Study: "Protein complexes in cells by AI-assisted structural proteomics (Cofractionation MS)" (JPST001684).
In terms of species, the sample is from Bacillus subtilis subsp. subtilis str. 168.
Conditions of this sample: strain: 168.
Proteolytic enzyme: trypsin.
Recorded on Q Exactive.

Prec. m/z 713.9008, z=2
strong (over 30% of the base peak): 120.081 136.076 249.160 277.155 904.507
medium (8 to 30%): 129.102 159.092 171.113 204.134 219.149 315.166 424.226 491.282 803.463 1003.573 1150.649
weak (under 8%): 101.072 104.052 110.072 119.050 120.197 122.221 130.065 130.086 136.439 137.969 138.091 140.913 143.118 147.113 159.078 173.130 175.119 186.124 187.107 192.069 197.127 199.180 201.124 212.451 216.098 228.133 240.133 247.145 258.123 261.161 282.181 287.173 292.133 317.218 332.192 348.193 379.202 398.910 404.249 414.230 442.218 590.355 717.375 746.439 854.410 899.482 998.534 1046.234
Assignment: YIFVTGGVVSSLGK [secure, 99%]
Mods: none | Protein: CTP synthase (pyrG, P13242) | Location: 4-17 | Measured neutral mass: 1425.787 Da
Assignments: 120.08: immonium F | 129.10: y1-H2O+ | 130.09: y1-NH3+ | 136.08: immonium Y | 143.12: internal-LG-CO | 147.11: y1+ | 159.08: internal-TG | 171.11: internal-LG | 173.13: internal-VT-CO | 186.12: y2-H2O+ | 187.11: y2-NH3+ | 201.12: internal-VT | 204.13: y2+ | 216.10: internal-TGG | 219.15: internal-FV-CO | 247.15: internal-FV | 249.16: a2+ | 261.16: internal-IF | 277.16: b2+ | 315.17: internal-VTGG | 317.22: y3+ | 348.19: internal-FVT | 404.25: y4+ | 424.23: b3+ | 491.28: y5+ | 590.36: y6+ | 746.44: y8+ | 803.46: y9+ | 904.51: y10+ | 1003.57: y11+ | 1150.65: y12+